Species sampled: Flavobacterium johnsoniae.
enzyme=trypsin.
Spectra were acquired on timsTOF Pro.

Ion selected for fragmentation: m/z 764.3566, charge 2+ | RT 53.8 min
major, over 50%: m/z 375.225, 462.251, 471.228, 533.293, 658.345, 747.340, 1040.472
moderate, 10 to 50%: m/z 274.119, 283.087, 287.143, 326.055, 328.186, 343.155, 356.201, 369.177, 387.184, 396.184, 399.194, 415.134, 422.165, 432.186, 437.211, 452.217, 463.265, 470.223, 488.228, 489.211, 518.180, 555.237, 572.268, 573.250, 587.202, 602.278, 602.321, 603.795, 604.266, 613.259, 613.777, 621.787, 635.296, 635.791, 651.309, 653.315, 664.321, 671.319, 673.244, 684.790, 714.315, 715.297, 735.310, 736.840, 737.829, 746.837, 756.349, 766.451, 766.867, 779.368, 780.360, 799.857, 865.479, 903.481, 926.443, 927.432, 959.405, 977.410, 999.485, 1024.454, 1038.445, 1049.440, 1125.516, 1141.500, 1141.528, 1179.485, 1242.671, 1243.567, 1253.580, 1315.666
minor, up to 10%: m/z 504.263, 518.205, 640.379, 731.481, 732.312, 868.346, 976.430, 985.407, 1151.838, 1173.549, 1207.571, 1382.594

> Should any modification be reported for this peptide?
The answer is no.

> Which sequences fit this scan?
ADVTTNFDMASVEK
Probability correct: 99%
Could also be: none in contention

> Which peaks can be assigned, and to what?
375.225 [y_3 +VEK], 462.251 [y_4 +S], 533.293 [y_5 +A], 664.321 [y_6 +M], 779.368 [y_7 +D], 926.443 [y_8 +F], 1040.472 [y_9 +N], 1141.528 [y_10 +T], 621.787 [y_11 2+ +T], 671.319 [y_12 2+ +V], 387.184 [b_4], 488.228 [b_5 +T], 602.278 [b_6 +N], 369.177 [b_4-H2O], 470.223 [b_5-H2O], 732.312 [b_7-NH3], 977.410 [b_9-H2O], 1049.440 [b_10-NH3]